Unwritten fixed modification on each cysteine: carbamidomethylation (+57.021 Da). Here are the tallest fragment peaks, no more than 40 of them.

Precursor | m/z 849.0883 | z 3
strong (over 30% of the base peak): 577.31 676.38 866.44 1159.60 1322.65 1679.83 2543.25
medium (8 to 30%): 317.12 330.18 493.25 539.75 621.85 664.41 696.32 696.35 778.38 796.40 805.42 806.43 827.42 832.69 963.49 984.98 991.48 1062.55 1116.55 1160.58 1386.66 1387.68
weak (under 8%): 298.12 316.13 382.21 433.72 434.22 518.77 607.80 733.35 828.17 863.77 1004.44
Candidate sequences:
1) GHDVSVVTAPPYYPAWEVPAAYR - high, 90%
Modifications: none
Molecular formula: C120H169N29O33
Calculated monoisotopic mass: 2544.2438 Da
Intensity explained: 59%
Cleavages seen: 8 of 22
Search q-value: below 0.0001
Taxon: Caulobacter vibrioides
Order not fixed by the main ion series: G1-A9, P11-Y12, A15-W16, P19-R23
Identified fragments:
* 577.31 = y5
* 676.38 = y6
* 805.42 = y7
* 1062.55 = y9
* 1159.60 = y10
* 1322.65 = y11
* 1679.83 = y14
* 866.44 = b9
* 433.72 = b9++
* 963.49 = b10
* 1386.66 = b13
* 984.98 = b18++
* 330.18 = y6-NH3++
* 733.35 = b14-H2O++
* 434.22 = b9++ isotope

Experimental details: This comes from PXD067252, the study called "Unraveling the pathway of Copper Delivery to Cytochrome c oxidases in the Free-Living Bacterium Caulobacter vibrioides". Derived from Caulobacter vibrioides NA1000. Recorded for this sample: strain: NA1000; material: whole cells. Proteins were digested with trypsin. Instrument = timsTOF Pro.